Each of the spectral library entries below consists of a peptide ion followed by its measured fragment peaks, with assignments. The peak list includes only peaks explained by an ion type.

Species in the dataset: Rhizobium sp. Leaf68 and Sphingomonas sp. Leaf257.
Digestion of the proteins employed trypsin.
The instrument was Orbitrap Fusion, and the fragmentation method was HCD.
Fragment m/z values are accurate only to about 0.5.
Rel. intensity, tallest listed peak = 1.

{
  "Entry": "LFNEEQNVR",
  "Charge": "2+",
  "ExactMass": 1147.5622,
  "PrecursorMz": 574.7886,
  "peaks": [[120.08, 0.573, "imm. F"], [175.16, 0.162, "y1"], [233.20, 1.000, "a2"], [261.21, 0.254, "b2"], [274.19, 0.075, "y2"], [371.25, 0.032, "y3-NH3"], [375.18, 0.068, "b3"], [388.22, 0.128, "y3"], [444.86, 0.054, "y7++"], [487.28, 0.032, "b4-NH3"], [499.32, 0.068, "y4-NH3"], [504.24, 0.047, "b4"], [516.33, 0.345, "y4"], [517.21, 0.044, "y4 13C"], [518.27, 0.047, "y8++"], [627.36, 0.058, "y5-H2O"], [645.35, 0.371, "y5"], [646.29, 0.084, "y5 13C"], [756.36, 0.056, "y6-H2O"], [774.37, 0.362, "y6"], [775.33, 0.067, "y6 13C"], [870.46, 0.039, "y7-H2O"], [871.40, 0.166, "y7-NH3"], [872.39, 0.043, "y7-NH3 13C"], [888.46, 0.974, "y7"], [889.38, 0.188, "y7 13C"], [1018.49, 0.045, "y8-NH3"], [1035.52, 0.099, "y8"]]
}
Confidence: confident, 99%

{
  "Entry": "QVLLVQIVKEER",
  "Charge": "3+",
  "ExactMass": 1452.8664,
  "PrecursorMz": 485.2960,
  "peaks": [[175.11, 0.287, "y1"], [200.12, 0.328, "a2"], [210.13, 0.146, "b2-H2O"], [228.16, 0.354, "b2"], [281.26, 0.084, "y4++"], [304.20, 0.434, "y2"], [323.23, 0.149, "b3-H2O"], [330.64, 0.142, "y5++"], [332.27, 0.078, "b6-H2O++"], [341.19, 0.197, "b3"], [387.24, 0.092, "y6++"], [416.28, 0.083, "y3-NH3"], [433.21, 0.240, "y3"], [436.28, 0.301, "b4-H2O"], [451.26, 0.325, "y7++"], [454.37, 0.077, "b4"], [479.40, 0.822, "precursor-H2O+++"], [500.95, 1.000, "y8++"], [535.39, 0.246, "b5-H2O"], [557.48, 0.618, "y9++"], [561.34, 0.594, "y4"], [562.28, 0.128, "y4 13C"], [614.02, 0.381, "y10++"], [660.41, 0.845, "y5"], [661.42, 0.162, "y5 13C"], [663.46, 0.354, "y11++"], [773.48, 0.653, "y6"], [774.48, 0.152, "y6 13C"], [776.56, 0.090, "b7-H2O"], [901.55, 0.333, "y7"], [902.58, 0.072, "y7 13C"], [1000.62, 0.150, "y8"]]
}
Confidence: confident, 99%